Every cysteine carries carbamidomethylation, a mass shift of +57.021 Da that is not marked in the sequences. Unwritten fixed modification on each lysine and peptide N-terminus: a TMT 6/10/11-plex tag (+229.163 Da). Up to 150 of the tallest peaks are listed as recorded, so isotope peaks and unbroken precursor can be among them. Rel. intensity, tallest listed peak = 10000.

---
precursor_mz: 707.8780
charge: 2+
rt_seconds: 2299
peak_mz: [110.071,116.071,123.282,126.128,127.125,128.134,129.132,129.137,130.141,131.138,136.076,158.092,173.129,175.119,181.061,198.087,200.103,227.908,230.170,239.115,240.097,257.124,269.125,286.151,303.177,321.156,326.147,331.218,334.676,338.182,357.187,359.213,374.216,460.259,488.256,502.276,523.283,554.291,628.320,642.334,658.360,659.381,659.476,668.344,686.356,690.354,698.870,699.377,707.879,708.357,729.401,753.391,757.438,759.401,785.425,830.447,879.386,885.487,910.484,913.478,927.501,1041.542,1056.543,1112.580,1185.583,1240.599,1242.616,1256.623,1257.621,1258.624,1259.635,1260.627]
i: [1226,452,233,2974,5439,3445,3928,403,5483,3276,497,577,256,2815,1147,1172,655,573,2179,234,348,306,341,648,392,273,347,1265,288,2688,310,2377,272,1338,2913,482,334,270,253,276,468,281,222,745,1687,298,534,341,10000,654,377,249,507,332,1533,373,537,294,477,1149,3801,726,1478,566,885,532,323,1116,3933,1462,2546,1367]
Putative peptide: EEPTVQQAQR
How sure: 99%
Other possibilities: nothing close
Modifications: only the fixed ones
Elemental formula: C56[13C]4H100N17[15N]O21
Calculated monoisotopic mass: 1413.7415 Da
Share of listed intensity explained: 71%
Bond coverage: 9 of 9
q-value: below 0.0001
Species: Homo sapiens
Precursor neutral mass: 1413.741 Da
Residues the ladder does not order: none
What each peak is:
- 175.119: y1 +R
- 303.177: y2 +Q
- 374.216: y3 +A
- 502.276: y4 +Q
- 729.401: y6 +VQ
- 830.447: y7 +T
- 927.501: y8 +P
- 1056.543: y9 +E
- 359.213: b1 +E
- 488.256: b2 +E
- 686.356: b4 +PT
- 785.425: b5 +V
- 913.478: b6 +Q
- 1041.542: b7 +Q
- 1112.580: b8 +A
- 158.092: y1-NH3
- 286.151: y2-NH3
- 357.187: y3-NH3
- 668.344: b4-H2O
- 331.218: a1
- 460.259: a2
- 658.360: a4
- 885.487: a6
- 698.870: prec-H2O(2+)
- 707.879: prec(2+)
- 200.103: internal QA
- 257.124: internal QQ
- 554.291: internal PTVQQ
- 230.170: cleaved tag
- 126.128: tag reporter
- 127.125: tag reporter
- 128.134: tag reporter
- 129.132: tag reporter
- 129.137: tag reporter
- 130.141: tag reporter
- 131.138: tag reporter
- 699.377: prec-H2O(2+) 13C

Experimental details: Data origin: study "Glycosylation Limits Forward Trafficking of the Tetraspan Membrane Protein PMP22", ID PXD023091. Taxonomy: Homo sapiens. Recorded for this sample: strain: HEK293; material: cell lysate; treatment: anti-myc co-immunoprecipitation (PMP22 bait); extract: anti-myc immunoprecipitate; method: TMT 6-plex, MudPIT LC-MS/MS. The sample was digested using trypsin. These are HCD spectra.